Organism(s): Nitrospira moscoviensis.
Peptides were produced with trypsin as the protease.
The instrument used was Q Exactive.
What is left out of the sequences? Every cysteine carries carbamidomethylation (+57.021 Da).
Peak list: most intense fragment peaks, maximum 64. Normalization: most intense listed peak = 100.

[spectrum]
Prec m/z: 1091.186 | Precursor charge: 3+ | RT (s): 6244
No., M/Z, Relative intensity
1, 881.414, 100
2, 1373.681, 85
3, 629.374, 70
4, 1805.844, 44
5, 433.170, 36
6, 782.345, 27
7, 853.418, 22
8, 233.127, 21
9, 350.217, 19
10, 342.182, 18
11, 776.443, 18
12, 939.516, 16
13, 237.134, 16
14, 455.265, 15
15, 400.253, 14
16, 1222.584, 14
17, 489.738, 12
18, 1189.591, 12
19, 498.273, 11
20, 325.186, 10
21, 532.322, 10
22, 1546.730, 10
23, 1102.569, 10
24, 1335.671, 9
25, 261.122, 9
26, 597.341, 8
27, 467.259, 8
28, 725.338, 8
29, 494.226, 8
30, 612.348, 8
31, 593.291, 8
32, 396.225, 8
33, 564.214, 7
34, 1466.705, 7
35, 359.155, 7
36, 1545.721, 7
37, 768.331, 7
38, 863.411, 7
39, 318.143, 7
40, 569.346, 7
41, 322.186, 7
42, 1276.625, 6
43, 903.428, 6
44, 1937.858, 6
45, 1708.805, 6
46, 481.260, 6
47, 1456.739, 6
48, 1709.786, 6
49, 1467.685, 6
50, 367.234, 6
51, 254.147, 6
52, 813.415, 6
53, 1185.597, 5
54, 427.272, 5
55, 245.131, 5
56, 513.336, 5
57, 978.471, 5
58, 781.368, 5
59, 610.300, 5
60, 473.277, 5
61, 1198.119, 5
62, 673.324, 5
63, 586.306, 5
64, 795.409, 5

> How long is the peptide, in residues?
It contains 28 residues.

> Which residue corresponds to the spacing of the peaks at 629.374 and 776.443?
The observed gap, 147.069, agrees with the residue mass of phenylalanine (F), 147.068.

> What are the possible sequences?
VHIMEDGVPIMLMPYGDPSSYYFPPIFR
Confidence: firm, 99%
Also possible: n/a

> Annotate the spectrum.
233.13 int PY-CO
237.13 b2
245.13 int IM
254.15 int GVP
261.12 int PY
318.14 int PYG
322.19 y2
342.18 int PIM
350.22 b3
367.23 int GVPI
433.17 int PYGD
455.27 int PIML
481.26 b4
489.74 b9 2+
532.32 y4
586.31 y9-H2O 2+
610.30 b5
612.35 y5-NH3
629.37 y5
776.44 y6
782.35 b7
853.42 a8
863.41 b8-H2O
881.41 b8
903.43 y15 2+
939.52 y7
978.47 b9
1102.57 y8
1189.59 y9
1222.58 b11
1276.63 y10
1335.67 b12
1373.68 y11
1466.71 b13
1545.72 y13
1546.73 y13 M+1
1708.81 y14
1805.84 y15

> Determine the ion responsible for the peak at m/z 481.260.
You are looking at b4 at m/z 481.260, which corresponds to the first 4 residues (VHIM), charge 1+.

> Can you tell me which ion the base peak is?
You are looking at b8 at m/z 881.414, which corresponds to the first 8 residues (VHIMEDGV), charge 1+.

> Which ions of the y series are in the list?
y2, y4, y5, y6, y7, y8, y9, y10, y11, y13, y14 and y15.